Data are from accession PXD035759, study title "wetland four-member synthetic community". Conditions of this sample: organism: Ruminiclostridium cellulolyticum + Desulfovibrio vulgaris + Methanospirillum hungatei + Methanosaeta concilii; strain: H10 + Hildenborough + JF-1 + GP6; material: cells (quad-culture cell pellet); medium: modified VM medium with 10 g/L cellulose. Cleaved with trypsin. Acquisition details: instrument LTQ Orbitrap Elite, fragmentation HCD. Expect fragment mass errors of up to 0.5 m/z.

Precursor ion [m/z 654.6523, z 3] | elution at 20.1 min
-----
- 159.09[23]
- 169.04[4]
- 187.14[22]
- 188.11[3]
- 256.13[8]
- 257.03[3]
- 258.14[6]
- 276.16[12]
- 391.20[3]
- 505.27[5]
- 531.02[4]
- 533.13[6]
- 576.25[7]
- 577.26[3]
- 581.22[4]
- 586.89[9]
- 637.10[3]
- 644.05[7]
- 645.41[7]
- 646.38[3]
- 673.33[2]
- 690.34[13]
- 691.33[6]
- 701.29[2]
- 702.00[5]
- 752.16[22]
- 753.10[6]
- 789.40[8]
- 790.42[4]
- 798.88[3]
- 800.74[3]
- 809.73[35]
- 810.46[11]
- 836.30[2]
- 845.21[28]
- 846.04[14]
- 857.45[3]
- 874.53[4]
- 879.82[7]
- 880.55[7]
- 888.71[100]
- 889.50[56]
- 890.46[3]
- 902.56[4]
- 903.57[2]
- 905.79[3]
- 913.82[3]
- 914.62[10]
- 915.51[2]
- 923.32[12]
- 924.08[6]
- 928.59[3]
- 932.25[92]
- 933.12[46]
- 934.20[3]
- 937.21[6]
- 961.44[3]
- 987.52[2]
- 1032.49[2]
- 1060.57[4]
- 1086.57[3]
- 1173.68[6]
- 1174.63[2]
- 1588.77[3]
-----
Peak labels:
a2	159.09
b2-H2O	169.04
b2	187.14
b3-H2O	256.13
y2-H2O	258.14
y2	276.16
y3	391.20
y4	505.27
b10²⁺	531.02
y5	576.25
y5 iso1	577.26
y11²⁺	644.05
y6-NH3	673.33
y6	690.34
y6 iso1	691.33
y12²⁺	701.29
y13²⁺	752.16
y7	789.40
y7 iso1	790.42
y14²⁺	809.73
y15²⁺	845.21
y16²⁺	888.71
y8	902.56
y8 iso1	903.57
y17-H2O²⁺ or y17-NH3²⁺	923.32
y17²⁺	932.25
b10	1060.57
b11	1173.68
b11 iso1	1174.63
Candidate: VSSADTDRVEIVNANDEK (confident)
Modifications: none
Chemical formula: C79H132N24O34
Precursor mass error: +0.7 ppm
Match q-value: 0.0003
Residues the ladder does not order: R8-E10, E17-K18